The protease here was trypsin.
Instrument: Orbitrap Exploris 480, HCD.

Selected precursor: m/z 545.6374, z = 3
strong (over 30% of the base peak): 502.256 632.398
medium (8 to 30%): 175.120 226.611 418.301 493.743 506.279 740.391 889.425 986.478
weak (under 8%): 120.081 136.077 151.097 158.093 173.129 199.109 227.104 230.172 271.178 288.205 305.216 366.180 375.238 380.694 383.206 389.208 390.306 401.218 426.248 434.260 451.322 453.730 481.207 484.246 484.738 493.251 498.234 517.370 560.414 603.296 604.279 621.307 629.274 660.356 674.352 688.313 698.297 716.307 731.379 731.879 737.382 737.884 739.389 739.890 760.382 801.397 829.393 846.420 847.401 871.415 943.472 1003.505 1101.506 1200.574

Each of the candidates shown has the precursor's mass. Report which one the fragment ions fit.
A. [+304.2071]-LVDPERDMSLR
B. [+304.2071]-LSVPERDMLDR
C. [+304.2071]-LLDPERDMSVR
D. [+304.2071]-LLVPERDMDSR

[+304.2071]-LVDPERDMSLR, labeled A.

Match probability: 0.99
Ion assignments: y1-17 at 158.093; y1 at 175.120; PE-28 internal at 199.109; PE internal at 227.104; y2-17 at 271.178; y2 at 288.205; cleaved tag at 305.216; y3 at 375.238; y6-17^2 at 380.694; PER internal at 383.206; y6^2 at 389.208; a1 at 390.306; b1 at 418.301; y7^2 at 453.730; y8-18^2 at 493.251; y8-17^2 at 493.743; DPER internal at 498.234; y8^2 at 502.256; y4 at 506.279; b2 at 517.370; y5-18 at 603.296; y5-17 at 604.279; y5 at 621.307; PERDM internal at 629.274; b3 at 632.398; b9^2 at 674.352; PERDMS internal at 716.307; y6-17 at 760.382; y7-17 at 889.425; y8-17 at 986.478; y8 at 1003.505; y9-17 at 1101.506; y10-17 at 1200.574